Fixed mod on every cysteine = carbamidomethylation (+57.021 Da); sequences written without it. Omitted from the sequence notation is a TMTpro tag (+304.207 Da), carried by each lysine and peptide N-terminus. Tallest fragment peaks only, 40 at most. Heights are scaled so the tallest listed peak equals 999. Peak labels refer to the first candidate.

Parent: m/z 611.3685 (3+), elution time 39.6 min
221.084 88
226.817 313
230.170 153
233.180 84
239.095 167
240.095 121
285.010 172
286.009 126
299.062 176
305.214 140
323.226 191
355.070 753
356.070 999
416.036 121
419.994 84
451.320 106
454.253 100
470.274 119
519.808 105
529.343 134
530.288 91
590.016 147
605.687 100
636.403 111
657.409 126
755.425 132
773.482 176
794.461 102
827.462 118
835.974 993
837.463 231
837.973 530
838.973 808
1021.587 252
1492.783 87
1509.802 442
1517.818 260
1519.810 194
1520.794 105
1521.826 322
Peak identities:
- 305.214: intact tag
- 451.320: y1
- 605.687: p-NH3+++
- 636.403: y3
Sequence: KEMAQGQK, probability 85%
Elemental formula: C61[13C]21H141N15[15N]6O22S | Neutral mass: 1831.084 Da | Stretches of unproven order: K1-Q5, G6-Q7

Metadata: Digestion enzyme: trypsin. Tandem mass spectra were obtained on Orbitrap Fusion Lumos.